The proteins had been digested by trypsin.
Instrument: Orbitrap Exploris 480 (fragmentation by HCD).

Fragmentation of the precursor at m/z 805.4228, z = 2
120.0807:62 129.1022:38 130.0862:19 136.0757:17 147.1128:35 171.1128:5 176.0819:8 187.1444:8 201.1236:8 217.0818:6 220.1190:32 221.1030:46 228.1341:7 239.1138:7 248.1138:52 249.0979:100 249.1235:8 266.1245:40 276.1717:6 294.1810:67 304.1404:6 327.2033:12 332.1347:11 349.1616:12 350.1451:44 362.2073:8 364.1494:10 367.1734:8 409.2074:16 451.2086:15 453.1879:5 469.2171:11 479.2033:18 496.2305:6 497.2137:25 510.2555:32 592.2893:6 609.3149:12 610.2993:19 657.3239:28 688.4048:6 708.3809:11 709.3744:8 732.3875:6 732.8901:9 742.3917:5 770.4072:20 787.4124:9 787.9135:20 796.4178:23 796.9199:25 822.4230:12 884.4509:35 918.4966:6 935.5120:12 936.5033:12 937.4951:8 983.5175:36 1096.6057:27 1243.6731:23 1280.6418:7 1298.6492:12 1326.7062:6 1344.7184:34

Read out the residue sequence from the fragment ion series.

Neutral precursor mass: 1608.831 Da, from m/z 805.4228 at charge 2+.

The y-ion series, read from the C-terminus, with a start of 19.018 (water plus a proton):
y1 147.1128: +128.0950 = K
y2 294.1810: +147.0682 = F
y3 409.2074: +115.0264 = D
y4 510.2555: +101.0481 = T
y5 657.3239: +147.0684 = F
y6 770.4072: +113.0833 = L/I
y7 884.4509: +114.0437 = N
y8 983.5175: +99.0666 = V
y9 1096.6057: +113.0882 = L/I
y10 1243.6731: +147.0674 = F
y11 1344.7184: +101.0453 = T
Subtracting the last y ion from MH+: 265.12 = possibly H + Q (order not shown)

b series read N-terminus first; origin at a proton (1.007):
b2 266.1245: +265.1172 = possibly H + Q (order not shown)
b3 367.1734: +101.0489 = T

Result: {265.1172}TFLVNLFTDFK, incomplete where a mass is shown. Each L may be isoleucine.

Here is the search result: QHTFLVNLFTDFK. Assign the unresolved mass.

265.1172: QH, 265.117 by calculation
Its calculated mass is 1608.830 Da, and the precursor gives 1608.831.

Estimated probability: 99%
Fragment annotation: 147.1128: y1, 294.1810: y2, 409.2074: y3, 510.2555: y4, 657.3239: y5, 770.4072: y6, 884.4509: y7, 983.5175: y8, 1096.6057: y9, 1243.6731: y10, 1344.7184: y11, 266.1245: b2, 367.1734: b3, 129.1022: y1-H2O, 130.0862: y1-NH3, 276.1717: y2-H2O, 1326.7062: y11-H2O, 732.3875: y12-H2O++, 248.1138: b2-H2O, 249.0979: b2-NH3, 349.1616: b3-H2O, 350.1451: b3-NH3, 496.2305: b4-H2O, 497.2137: b4-NH3, 609.3149: b5-H2O, 610.2993: b5-NH3, 708.3809: b6-H2O, 822.4230: b7-H2O, 935.5120: b8-H2O, 1298.6492: b11-H2O, 796.4178: precursor-H2O++, 217.0818: int. TD, 221.1030: int. HT-H2O, 228.1341: int. NL, 239.1138: int. HT, 249.1235: int. TF, 327.2033: int. LVN, 362.2073: int. TFL, 364.1494: int. FTD, 120.0807: Imm-F, 732.8901: y12-H2O++ M+1, 796.9199: precursor-H2O++ M+1